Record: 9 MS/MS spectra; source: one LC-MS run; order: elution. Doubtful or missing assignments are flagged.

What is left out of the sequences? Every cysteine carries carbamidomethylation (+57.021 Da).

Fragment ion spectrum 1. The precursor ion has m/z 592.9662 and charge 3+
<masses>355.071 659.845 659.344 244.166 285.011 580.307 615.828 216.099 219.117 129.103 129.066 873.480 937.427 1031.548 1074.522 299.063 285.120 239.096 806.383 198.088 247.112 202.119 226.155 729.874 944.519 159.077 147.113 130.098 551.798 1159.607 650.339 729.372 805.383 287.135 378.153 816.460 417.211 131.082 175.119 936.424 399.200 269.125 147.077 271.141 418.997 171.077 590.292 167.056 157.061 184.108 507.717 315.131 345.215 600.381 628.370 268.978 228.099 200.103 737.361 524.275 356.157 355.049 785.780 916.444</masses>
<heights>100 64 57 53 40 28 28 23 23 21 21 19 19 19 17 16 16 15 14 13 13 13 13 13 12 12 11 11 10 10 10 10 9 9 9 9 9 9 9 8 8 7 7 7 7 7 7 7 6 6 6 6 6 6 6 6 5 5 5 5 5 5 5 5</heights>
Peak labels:
  147.113 y1
  244.166 y2
  345.215 y3
  600.381 y5
  816.460 y7
  873.480 y8
  944.519 y9
  1031.548 y10
  551.798 y11^2
  1159.607 y12
  580.307 y12^2
  615.828 y13^2
  659.344 y14^2
  129.066 b2
  216.099 b3
  129.103 y1-H2O
  226.155 y2-H2O
  650.339 y14-H2O^2
  198.088 b3-H2O
  285.120 b4-H2O
  200.103 int(AGA)
  287.135 int(SAGA)
  659.845 y14^2+i
Proposed peptides:
1. AGSSRSAGASAGTDRVTPK picked at isotope +1	0.90
Modifications: none; Species: Sparus aurata

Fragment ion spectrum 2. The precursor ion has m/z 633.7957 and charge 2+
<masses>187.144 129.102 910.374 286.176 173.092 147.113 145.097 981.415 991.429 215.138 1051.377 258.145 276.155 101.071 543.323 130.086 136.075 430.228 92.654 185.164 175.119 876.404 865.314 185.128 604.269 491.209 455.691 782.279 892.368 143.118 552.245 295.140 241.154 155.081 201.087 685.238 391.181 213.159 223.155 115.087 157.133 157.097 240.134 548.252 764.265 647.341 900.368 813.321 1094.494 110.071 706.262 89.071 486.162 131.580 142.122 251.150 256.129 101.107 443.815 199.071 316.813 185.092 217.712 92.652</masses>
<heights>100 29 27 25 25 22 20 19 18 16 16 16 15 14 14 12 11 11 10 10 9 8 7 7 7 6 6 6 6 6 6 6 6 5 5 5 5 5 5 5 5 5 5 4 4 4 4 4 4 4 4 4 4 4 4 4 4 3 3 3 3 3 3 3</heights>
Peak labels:
  147.113 y1
  276.155 y2
  391.181 y3
  813.321 y7
  910.374 y8
  455.691 y8^2
  981.415 y9
  491.209 y9^2
  1094.494 y10
  173.092 b2
  286.176 b3
  876.404 b9
  991.429 b10
  129.102 y1-H2O
  130.086 y1-NH3
  258.145 y2-H2O
  892.368 y8-H2O
  155.081 b2-H2O
  145.097 a2
  256.129 int(APS)
  101.107 imm K
Proposed peptides:
1. TAIAPSTPDDEK with a sodium ion in place of a proton (+21.982 Da) (unlocalised)	0.90
Species: Sparus aurata

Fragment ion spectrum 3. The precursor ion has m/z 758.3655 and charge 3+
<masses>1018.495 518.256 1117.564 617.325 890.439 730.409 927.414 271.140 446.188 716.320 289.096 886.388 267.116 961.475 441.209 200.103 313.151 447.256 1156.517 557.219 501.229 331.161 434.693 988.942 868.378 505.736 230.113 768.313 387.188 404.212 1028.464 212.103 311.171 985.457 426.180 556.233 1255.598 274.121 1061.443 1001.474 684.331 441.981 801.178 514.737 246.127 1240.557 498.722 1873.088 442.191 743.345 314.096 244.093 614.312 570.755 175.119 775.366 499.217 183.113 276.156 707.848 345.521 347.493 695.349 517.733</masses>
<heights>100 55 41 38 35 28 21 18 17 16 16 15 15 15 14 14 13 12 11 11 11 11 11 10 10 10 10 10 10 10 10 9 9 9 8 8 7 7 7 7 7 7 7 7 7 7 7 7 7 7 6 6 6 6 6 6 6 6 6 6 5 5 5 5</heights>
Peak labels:
  276.156 y2
  404.212 y3
  518.256 y4
  617.325 y5
  730.409 y6
  890.439 y7
  961.475 y8
  1018.495 y9
  1117.564 y10
  271.140 b3
  716.320 b7
  927.414 b9
  1028.464 b10
  514.737 b10^2
  1156.517 b11
  1255.598 b12
  387.188 y3-NH3
  501.229 y4-NH3
  1001.474 y9-NH3
  614.312 y11-H2O^2
  200.103 int(AQ)
  212.103 int(PN)
  230.113 int(TQ)
  244.093 int(QN[Deamidated])
  246.127 int(CI-CO)
  274.121 int(CI)
  289.096 int(GAC)
  313.151 int(PNT)
  331.161 int(N[Deamidated]SK)
  441.209 int(PNTQ)
  446.188 int(N[Deamidated]SKD)
Proposed peptides:
1. AAQN[Deamidated]SKDPNTQVGACIVNQEK	0.95
Modifications: deamidation on N4; Species: Sparus aurata

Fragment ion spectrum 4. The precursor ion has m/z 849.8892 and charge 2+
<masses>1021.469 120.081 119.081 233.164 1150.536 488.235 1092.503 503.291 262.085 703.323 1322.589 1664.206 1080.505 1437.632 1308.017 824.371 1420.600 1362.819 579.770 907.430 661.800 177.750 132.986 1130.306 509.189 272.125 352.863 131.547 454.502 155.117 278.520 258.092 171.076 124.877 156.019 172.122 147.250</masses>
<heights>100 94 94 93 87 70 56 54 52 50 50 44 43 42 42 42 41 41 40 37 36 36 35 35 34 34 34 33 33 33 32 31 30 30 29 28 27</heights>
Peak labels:
  503.291 y4
  907.430 y8
  1021.469 y9
  1092.503 y10
  1322.589 y12
  661.800 y12^2
  1437.632 y13
  1420.600 y13-NH3
  233.164 a2
  120.081 imm F
Proposed peptides:
1. FLDETANMSADERAK picked at isotope +1	0.85
2. other	0.15
Modifications: none; Species: Sparus aurata

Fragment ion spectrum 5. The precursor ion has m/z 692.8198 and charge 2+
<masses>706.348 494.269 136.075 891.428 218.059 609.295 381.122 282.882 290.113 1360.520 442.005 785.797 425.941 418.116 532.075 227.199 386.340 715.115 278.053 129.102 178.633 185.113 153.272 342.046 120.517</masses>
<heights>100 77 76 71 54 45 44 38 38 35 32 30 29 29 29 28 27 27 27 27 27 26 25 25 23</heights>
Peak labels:
  494.269 y4
  609.295 y5
  706.348 y6
  891.428 y8
  218.059 b2
  381.122 b3
  136.075 imm Y
Proposed peptides:
1. GCYLANPN[Deamidated]GVYR	0.99
Modifications: deamidation on N8; Species: Sparus aurata

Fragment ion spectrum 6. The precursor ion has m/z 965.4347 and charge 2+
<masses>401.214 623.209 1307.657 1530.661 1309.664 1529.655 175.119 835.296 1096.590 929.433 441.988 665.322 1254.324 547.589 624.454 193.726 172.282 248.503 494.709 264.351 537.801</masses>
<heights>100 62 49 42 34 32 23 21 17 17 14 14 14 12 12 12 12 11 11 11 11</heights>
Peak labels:
  175.119 y1
  401.214 y3
  1307.657 y13
  623.209 b6
  835.296 b8
  1529.655 b16
  1530.661 b16+i
Proposed peptides:
1. GMEPADPDAPVLAAGDPER and a sodium ion in place of a proton (+21.982 Da), position not fixed by the fragments	0.40
2. other	0.60

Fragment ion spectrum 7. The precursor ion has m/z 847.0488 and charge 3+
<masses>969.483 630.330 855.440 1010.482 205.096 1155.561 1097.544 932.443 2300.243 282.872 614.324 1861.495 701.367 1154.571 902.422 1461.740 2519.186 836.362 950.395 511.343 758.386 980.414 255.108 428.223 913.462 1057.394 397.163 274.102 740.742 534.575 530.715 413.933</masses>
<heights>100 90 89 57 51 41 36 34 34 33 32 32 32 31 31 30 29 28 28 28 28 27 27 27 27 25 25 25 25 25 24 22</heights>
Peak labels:
  630.330 y6
  701.367 y7
  758.386 y8
  855.440 y9
  428.223 y9^2
  969.483 y11
  1097.544 y13
  1154.571 y14
  932.443 y21^2
  1010.482 y22^2
  274.102 b3
  205.096 int(GF)
Proposed peptides:
1. SADMDRGFVGN[Deamidated]SFGGAGGPGAGGNNIR	0.90
Modifications: deamidation on N11; Species: Sparus aurata

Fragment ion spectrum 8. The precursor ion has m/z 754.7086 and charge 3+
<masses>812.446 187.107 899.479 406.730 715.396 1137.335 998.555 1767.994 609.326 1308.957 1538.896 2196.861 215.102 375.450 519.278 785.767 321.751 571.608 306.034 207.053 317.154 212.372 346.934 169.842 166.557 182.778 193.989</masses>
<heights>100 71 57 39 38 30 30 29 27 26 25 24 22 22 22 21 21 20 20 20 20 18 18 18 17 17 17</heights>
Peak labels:
  519.278 y5
  715.396 y7
  812.446 y8
  406.730 y8^2
  899.479 y9
  998.555 y10
  215.102 b2
  187.107 a2
  609.326 int(PPVTVN[Deamidated])
Proposed peptides:
1. DVSSLDSFGNLEVSPPVTVN[Deamidated]GK	0.80
2. other	0.20

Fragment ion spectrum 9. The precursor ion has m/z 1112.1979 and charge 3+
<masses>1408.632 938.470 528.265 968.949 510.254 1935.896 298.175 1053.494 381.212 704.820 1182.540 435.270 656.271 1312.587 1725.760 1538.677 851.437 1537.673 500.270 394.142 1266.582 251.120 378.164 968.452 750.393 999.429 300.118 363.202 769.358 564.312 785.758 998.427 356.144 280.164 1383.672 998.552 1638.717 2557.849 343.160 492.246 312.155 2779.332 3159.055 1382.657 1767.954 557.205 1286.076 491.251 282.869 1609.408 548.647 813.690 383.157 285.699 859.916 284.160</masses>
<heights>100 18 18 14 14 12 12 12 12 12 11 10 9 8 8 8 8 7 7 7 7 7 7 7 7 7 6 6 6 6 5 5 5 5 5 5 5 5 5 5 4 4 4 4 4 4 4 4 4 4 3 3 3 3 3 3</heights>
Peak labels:
  435.270 y3
  564.312 y4
  750.393 y5
  851.437 y6
  938.470 y7
  1053.494 y8
  1182.540 y9
  1408.632 y11
  704.820 y11^2
  1537.673 y12
  1638.717 y13
  1725.760 y14
  394.142 b3
  557.205 b4
  656.271 b5
  769.358 b6
  998.427 b8
  1382.657 b12
  251.120 a2
  284.160 int(AVP[Oxidation])
  343.160 int(IND)
  356.144 int(EPE)
  378.164 int(DYV)
  491.251 int(DYVI)
  999.429 b8+i
  1383.672 b12+i
  1538.677 y12+i
Proposed peptides:
1. MFDYVINDLTAVP[Oxidation]ISTEPEEDSTWEFLR picked at isotope +1	0.90
Modifications: oxidation on P13; Species: Sparus aurata

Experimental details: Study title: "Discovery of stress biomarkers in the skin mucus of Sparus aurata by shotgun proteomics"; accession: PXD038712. Organism of origin: Sparus aurata. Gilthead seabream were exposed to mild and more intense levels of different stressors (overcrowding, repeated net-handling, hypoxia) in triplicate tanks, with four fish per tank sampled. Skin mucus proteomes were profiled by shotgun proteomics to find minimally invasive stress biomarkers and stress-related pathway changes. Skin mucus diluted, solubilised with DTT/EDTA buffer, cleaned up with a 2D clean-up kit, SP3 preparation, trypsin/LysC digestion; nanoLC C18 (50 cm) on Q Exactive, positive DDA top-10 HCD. The proteins were cleaved with trypsin. For these measurements the instrument was Q Exactive.